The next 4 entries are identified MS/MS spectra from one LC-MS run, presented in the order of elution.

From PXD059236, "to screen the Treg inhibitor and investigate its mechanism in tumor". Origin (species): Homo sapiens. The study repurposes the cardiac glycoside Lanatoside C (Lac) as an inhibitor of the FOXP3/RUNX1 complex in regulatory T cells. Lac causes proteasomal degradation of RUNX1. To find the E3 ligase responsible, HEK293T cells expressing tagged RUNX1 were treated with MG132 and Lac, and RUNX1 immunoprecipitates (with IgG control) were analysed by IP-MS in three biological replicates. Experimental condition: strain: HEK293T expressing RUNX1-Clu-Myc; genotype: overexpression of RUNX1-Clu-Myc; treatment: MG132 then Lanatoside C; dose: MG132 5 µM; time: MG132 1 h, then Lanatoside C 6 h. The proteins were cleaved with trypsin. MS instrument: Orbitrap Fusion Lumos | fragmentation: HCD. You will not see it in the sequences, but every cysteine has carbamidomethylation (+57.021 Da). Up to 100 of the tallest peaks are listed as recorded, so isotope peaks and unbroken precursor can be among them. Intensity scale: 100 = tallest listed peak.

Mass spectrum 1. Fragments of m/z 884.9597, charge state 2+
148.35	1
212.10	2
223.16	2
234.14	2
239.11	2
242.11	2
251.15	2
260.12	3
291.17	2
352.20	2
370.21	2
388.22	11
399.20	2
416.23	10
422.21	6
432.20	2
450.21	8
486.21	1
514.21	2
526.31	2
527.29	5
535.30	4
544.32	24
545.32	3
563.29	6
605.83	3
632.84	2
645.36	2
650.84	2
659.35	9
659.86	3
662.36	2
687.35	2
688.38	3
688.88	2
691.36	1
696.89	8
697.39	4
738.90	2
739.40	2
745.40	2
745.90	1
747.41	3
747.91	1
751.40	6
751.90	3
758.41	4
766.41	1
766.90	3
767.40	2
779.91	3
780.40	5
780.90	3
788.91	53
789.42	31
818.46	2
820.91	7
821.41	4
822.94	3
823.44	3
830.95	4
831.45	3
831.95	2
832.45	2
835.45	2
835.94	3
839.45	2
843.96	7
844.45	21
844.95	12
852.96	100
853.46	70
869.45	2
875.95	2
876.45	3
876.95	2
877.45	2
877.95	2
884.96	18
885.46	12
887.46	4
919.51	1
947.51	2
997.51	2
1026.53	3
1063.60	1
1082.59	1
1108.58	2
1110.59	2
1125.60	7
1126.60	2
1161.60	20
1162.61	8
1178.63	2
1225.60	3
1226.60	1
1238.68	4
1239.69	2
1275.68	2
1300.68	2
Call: AGM[Oxidation]THIVREVDRPGSK
Reliability: 0.99
PTMs: oxidation on M3; Calculated mass: 1767.9050 Da; Protein: Large ribosomal subunit protein uL3 (RPL3, P39023)
Annotation: 234.14 -> y(2); 291.17 -> y(3); 388.22 -> y(4); 544.32 -> y(5); 659.35 -> y(6); 758.41 -> y(7); 887.46 -> y(8); 696.89 -> y(12)²⁺; 747.41 -> y(13)²⁺; 514.21 -> b(5); 1225.60 -> b(11); 691.36 -> b(12)²⁺; 370.21 -> y(4)-H2O; 526.31 -> y(5)-H2O; 527.29 -> y(5)-NH3; 869.45 -> y(8)-H2O; 1026.53 -> y(9)-NH3; 1125.60 -> y(10)-NH3; 1238.68 -> y(11)-NH3; 688.38 -> y(12)-NH3²⁺; 738.90 -> y(13)-NH3²⁺; 212.10 -> b(3)-CH4SO; 450.21 -> b(5)-CH4SO; 563.29 -> b(6)-CH4SO; 662.36 -> b(7)-CH4SO; 818.46 -> b(8)-CH4SO; 947.51 -> b(9)-CH4SO; 1161.60 -> b(11)-CH4SO; 486.21 -> a(5); 852.96 -> precursor-CH4SO²⁺; 875.95 -> precursor-H2O²⁺; 876.45 -> precursor-NH3²⁺; 884.96 -> precursor²⁺; 242.11 -> PGS internal; 352.20 -> THI internal; 545.32 -> y(5)+i; 688.88 -> y(12)-NH3²⁺+i; 697.39 -> y(12)²⁺+i; 739.40 -> y(13)-NH3²⁺+i; 747.91 -> y(13)²⁺+i; 853.46 -> precursor-CH4SO²⁺+i; 876.95 -> precursor-NH3²⁺+i; 877.45 -> precursor-NH3²⁺+2i; 877.95 -> precursor-NH3²⁺+3i; 885.46 -> precursor²⁺+i; 1126.60 -> y(10)-NH3+i; 1162.61 -> b(11)-CH4SO+i; 1226.60 -> b(11)+i; 1239.69 -> y(11)-NH3+i

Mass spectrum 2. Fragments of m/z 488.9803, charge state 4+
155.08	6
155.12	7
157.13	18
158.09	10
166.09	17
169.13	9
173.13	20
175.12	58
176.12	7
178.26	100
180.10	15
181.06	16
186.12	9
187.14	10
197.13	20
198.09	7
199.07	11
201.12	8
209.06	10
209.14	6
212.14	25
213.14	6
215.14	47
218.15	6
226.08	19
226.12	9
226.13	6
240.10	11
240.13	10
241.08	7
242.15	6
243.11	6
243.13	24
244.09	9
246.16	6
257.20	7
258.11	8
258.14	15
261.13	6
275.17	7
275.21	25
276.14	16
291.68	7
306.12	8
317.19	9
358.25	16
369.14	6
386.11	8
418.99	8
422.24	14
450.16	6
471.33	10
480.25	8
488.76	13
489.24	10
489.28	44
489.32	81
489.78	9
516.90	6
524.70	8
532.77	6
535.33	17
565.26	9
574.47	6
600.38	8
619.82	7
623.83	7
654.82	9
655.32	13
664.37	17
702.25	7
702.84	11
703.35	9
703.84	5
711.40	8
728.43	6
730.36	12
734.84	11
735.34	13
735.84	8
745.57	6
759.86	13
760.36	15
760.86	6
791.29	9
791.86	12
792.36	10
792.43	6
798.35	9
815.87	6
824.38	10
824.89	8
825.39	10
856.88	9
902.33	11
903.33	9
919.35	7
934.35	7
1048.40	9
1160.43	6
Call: GAIENCCRAEQEIM[Oxidation]KK
Reliability: 0.90
PTMs: oxidation on M14; Calculated mass: 1951.8914 Da; Protein: Insulin-like growth factor 2 mRNA-binding protein 1 (IGF2BP1, Q9NZI8)
Annotation: 275.21 -> y(2); 422.24 -> y(3); 535.33 -> y(4); 664.37 -> y(5); 792.43 -> y(6); 654.82 -> y(10)²⁺; 734.84 -> y(11)²⁺; 791.86 -> y(12)²⁺; 242.15 -> b(3); 257.20 -> y(2)-H2O; 358.25 -> y(3)-CH4SO; 471.33 -> y(4)-CH4SO; 728.43 -> y(6)-CH4SO; 702.84 -> y(11)-CH4SO²⁺; 759.86 -> y(12)-CH4SO²⁺; 655.32 -> y(10)²⁺+i; 735.34 -> y(11)²⁺+i; 735.84 -> y(11)²⁺+2i; 760.36 -> y(12)-CH4SO²⁺+i; 760.86 -> y(12)-CH4SO²⁺+2i; 792.36 -> y(12)²⁺+i

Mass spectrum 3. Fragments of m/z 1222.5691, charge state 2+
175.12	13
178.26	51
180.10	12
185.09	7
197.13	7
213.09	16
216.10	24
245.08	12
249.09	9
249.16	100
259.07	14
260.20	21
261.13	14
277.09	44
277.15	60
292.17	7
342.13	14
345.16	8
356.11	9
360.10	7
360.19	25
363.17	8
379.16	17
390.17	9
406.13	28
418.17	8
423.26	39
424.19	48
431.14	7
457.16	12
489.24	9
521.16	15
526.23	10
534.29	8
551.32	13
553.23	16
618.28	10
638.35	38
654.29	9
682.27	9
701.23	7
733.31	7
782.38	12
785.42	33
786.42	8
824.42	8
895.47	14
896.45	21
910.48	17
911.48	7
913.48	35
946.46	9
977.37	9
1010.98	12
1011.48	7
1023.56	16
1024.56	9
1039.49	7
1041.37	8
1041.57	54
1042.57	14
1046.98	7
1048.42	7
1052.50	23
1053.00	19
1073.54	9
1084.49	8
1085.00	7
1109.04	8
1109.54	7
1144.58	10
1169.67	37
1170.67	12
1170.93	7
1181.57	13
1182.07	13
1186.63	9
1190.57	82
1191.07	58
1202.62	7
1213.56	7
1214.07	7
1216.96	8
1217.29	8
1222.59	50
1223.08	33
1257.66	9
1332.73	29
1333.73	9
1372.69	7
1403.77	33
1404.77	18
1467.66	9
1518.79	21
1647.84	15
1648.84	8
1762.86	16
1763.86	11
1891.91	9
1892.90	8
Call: YLM[Oxidation]EEDEDAYKKQFSQYIK
Reliability: 0.99
PTMs: oxidation on M3; Calculated mass: 2443.1253 Da; Protein: Large ribosomal subunit protein uL18 (RPL5, P46777)
Annotation: 260.20 -> y(2); 423.26 -> y(3); 551.32 -> y(4); 638.35 -> y(5); 785.42 -> y(6); 913.48 -> y(7); 1041.57 -> y(8); 1169.67 -> y(9); 1332.73 -> y(10); 1403.77 -> y(11); 1518.79 -> y(12); 1647.84 -> y(13); 824.42 -> y(13)²⁺; 1762.86 -> y(14); 1891.91 -> y(15); 946.46 -> y(15)²⁺; 1010.98 -> y(16)²⁺; 1084.49 -> y(17)²⁺; 277.15 -> b(2); 424.19 -> b(3); 553.23 -> b(4); 682.27 -> b(5); 1041.37 -> b(8); 534.29 -> y(4)-NH3; 895.47 -> y(7)-H2O; 896.45 -> y(7)-NH3; 1023.56 -> y(8)-H2O; 1052.50 -> y(17)-CH4SO²⁺; 360.19 -> b(3)-CH4SO; 489.24 -> b(4)-CH4SO; 618.28 -> b(5)-CH4SO; 733.31 -> b(6)-CH4SO; 977.37 -> b(8)-CH4SO; 1048.42 -> b(9)-CH4SO; 1467.66 -> b(12)-CH4SO; 249.16 -> a(2); 1190.57 -> precursor-CH4SO²⁺; 1213.56 -> precursor-H2O²⁺; 216.10 -> SQ internal; 245.08 -> ED internal; 249.09 -> M[Oxidation]E-CO internal; 259.07 -> M[Oxidation]E-H2O internal; 261.13 -> LM[Oxidation] internal; 277.09 -> M[Oxidation]E internal; 292.17 -> YK internal; 345.16 -> QFS-H2O internal; 360.10 -> DED internal; 363.17 -> QFS internal; 379.16 -> SQY internal; 390.17 -> LM[Oxidation]E internal; 406.13 -> M[Oxidation]EE internal; 431.14 -> DEDA internal; 521.16 -> M[Oxidation]EED internal; 526.23 -> FSQY internal; 786.42 -> y(6)+i; 1011.48 -> y(16)²⁺+i; 1024.56 -> y(8)-H2O+i; 1042.57 -> y(8)+i; 1053.00 -> y(17)-CH4SO²⁺+i; 1085.00 -> y(17)²⁺+i; 1170.67 -> y(9)+i; 1191.07 -> precursor-CH4SO²⁺+i; 1214.07 -> precursor-H2O²⁺+i; 1333.73 -> y(10)+i; 1404.77 -> y(11)+i; 1648.84 -> y(13)+i; 1763.86 -> y(14)+i; 1892.90 -> y(15)+i

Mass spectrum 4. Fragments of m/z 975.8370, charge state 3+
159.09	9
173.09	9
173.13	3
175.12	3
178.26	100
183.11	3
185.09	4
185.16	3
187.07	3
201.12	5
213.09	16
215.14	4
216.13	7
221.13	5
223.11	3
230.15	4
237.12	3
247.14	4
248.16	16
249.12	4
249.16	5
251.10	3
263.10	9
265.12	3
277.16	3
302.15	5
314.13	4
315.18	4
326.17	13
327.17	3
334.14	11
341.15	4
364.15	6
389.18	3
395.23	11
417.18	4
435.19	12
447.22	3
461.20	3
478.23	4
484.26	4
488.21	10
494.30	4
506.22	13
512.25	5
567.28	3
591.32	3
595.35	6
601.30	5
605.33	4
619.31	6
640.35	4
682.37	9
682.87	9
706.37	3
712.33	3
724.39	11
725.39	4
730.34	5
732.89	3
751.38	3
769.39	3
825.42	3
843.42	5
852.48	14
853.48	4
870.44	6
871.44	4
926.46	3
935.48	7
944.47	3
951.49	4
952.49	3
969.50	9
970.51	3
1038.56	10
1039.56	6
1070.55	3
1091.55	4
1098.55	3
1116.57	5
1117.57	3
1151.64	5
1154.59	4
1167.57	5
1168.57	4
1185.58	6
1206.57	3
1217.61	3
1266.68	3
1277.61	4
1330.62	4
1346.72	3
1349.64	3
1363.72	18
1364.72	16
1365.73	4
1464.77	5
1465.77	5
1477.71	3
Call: ATFDAISKTYSYLTPDLWKETVFTK
Reliability: 0.99
PTMs: none; Calculated mass: 2924.4848 Da; Protein: Small ribosomal subunit protein uS5 (RPS2, P15880)
Annotation: 248.16 -> y(2); 395.23 -> y(3); 494.30 -> y(4); 595.35 -> y(5); 724.39 -> y(6); 852.48 -> y(7); 1038.56 -> y(8); 1151.64 -> y(9); 1266.68 -> y(10); 1363.72 -> y(11); 682.37 -> y(11)²⁺; 1464.77 -> y(12); 732.89 -> y(12)²⁺; 173.09 -> b(2); 435.19 -> b(4); 506.22 -> b(5); 619.31 -> b(6); 935.48 -> b(9); 1098.55 -> b(10); 1185.58 -> b(11); 944.47 -> b(17)²⁺; 230.15 -> y(2)-H2O; 706.37 -> y(6)-H2O; 302.15 -> b(3)-H2O; 417.18 -> b(4)-H2O; 488.21 -> b(5)-H2O; 601.30 -> b(6)-H2O; 1167.57 -> b(11)-H2O; 1330.62 -> b(12)-H2O; 478.23 -> a(5); 591.32 -> a(6); 1070.55 -> a(10); 314.13 -> TPD internal; 326.17 -> PDL internal; 334.14 -> FDA internal; 364.15 -> TFD internal; 447.22 -> FDAI internal; 512.25 -> PDLW internal; 640.35 -> PDLWK internal; 769.39 -> PDLWKE internal; 159.09 -> W immonium; 327.17 -> PDL internal+i; 682.87 -> y(11)²⁺+i; 725.39 -> y(6)+i; 853.48 -> y(7)+i; 1039.56 -> y(8)+i; 1168.57 -> b(11)-H2O+i; 1364.72 -> y(11)+i; 1365.73 -> y(11)+2i; 1465.77 -> y(12)+i